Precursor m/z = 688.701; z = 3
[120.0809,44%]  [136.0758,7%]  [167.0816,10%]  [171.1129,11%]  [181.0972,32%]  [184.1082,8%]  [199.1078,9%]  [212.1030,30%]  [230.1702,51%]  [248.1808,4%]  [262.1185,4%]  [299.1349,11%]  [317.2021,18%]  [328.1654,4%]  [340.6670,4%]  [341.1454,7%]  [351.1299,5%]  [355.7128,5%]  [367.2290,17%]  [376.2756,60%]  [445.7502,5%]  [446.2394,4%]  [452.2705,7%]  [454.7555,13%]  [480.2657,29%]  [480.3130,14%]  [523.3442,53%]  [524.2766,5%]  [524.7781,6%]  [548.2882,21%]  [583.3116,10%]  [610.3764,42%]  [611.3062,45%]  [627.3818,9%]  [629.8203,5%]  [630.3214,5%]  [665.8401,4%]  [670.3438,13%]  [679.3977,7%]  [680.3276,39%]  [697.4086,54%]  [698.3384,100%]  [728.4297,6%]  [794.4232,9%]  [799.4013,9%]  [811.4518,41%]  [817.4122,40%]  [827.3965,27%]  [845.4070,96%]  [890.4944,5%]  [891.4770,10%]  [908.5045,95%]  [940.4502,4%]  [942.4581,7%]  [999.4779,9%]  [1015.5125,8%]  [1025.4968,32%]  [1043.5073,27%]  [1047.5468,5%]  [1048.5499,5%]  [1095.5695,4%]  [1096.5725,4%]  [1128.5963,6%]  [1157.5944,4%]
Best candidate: (tmt)-SYMSFPTLPNSSFK(tmt)
Match confidence: confident
PTMs: a TMT 6/10/11-plex tag on the N-terminus and a TMT 6/10/11-plex tag on K14; Molecular formula: C90[13C]8H148N18[15N]2O26S; Observed mass: 2063.081 Da
Labelled peaks: y_1+ 376.2756, y_2+ 523.3442, y_3+ 610.3764, y_4+ 697.4086, y_5+ 811.4518, y_6+ 908.5045, y_6++ 454.7555, b_1+ 317.2021, b_2+ 480.2657, b_3+ 611.3062, b_4+ 698.3384, b_5+ 845.4070, b_6+ 942.4581, b_7+ 1043.5073, y_4-H2O+ 679.3977, y_5-NH3+ 794.4232, y_6-H2O+ 890.4944, y_6-NH3+ 891.4770, y_6-H2O++ 445.7502, y_6-NH3++ 446.2394, b_4-H2O+ 680.3276, b_5-H2O+ 827.3965, b_7-H2O+ 1025.4968, a_2+ 452.2705, a_3+ 583.3116, a_4+ 670.3438, a_5+ 817.4122, a_7+ 1015.5125, PT-CO internal 171.1129, PT-H2O internal 181.0972, PN-CO internal 184.1082, PT internal 199.1078, PN internal 212.1030, PNS internal 299.1349, immonium F 120.0809, immonium Y 136.0758, cleaved tag 230.1702

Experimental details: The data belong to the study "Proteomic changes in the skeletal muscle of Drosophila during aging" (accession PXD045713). The sample analysed here came from Drosophila melanogaster. The sample: run type: fraction series; strain: w1118; material: thorax (skeletal muscle), male; mixed conditions: age 1 week and 8 weeks; fraction: 12. Enzymatic digestion was performed using trypsin. Fragmentation: HCD; instrument: Orbitrap Fusion.